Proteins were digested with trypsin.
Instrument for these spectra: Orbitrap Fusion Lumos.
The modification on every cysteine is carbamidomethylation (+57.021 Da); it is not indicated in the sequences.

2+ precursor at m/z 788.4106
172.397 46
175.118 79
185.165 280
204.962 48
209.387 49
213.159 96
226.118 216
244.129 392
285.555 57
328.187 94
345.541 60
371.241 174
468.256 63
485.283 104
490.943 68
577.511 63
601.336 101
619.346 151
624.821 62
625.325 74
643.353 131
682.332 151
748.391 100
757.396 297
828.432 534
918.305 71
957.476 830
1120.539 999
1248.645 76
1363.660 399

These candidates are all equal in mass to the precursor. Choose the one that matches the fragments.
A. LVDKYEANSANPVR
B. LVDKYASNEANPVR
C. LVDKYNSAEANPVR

Best fit: A

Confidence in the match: very strong
Identified fragments: 175.118 is y1, 371.241 is y3, 485.283 is y4, 643.353 is y6, 757.396 is y7, 828.432 is y8, 957.476 is y9, 1120.539 is y10, 1248.645 is y11, 624.821 is y11++, 1363.660 is y12, 682.332 is y12++, 213.159 is b2, 328.187 is b3, 619.346 is b5, 748.391 is b6, 468.256 is y4-NH3, 601.336 is b5-H2O, 185.165 is a2, 244.129 is DK internal, 625.325 is y11++ 13C